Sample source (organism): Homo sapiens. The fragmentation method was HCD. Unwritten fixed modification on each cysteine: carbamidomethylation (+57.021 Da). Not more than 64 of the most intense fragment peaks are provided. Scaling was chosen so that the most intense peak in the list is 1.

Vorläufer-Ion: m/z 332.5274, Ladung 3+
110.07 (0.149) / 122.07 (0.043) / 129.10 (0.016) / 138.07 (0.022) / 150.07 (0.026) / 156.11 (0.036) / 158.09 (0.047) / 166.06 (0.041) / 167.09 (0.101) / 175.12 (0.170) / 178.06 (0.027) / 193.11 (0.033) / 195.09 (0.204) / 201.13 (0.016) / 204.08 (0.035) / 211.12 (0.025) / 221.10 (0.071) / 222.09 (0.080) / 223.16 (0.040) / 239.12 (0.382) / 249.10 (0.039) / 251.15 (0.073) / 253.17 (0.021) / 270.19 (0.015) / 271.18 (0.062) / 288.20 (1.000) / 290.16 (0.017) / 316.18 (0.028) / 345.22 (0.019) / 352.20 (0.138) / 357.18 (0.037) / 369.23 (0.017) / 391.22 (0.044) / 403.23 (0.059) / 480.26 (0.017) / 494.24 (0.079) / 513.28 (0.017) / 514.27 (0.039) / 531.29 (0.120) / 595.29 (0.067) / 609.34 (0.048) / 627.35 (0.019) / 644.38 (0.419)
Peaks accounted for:
175.12,y_1
288.20,y_2
403.23,y_3
531.29,y_4
644.38,y_5
391.22,y_6^2
352.20,b_3
158.09,y_1-17
270.19,y_2-18
271.18,y_2-17
513.28,y_4-18
514.27,y_4-17
627.35,y_5-17
211.12,internal TH-28
221.10,internal TH-18
223.16,internal HL-28
239.12,internal TH
251.15,internal HL
357.18,internal LQD
480.26,internal THLQ
494.24,internal HLQD
110.07,Imm-H
Suggested sequence: LTHLQDLR
Match confidence: very high, 99%
Modifications: none | Elemental formula: C43H74N14O13 | Calculated monoisotopic mass: 994.5560 Da | Matched intensity: 76% | Bond coverage: 6 of 7 | Observed mass: 994.560 Da | Residues the ladder does not order: L1-T2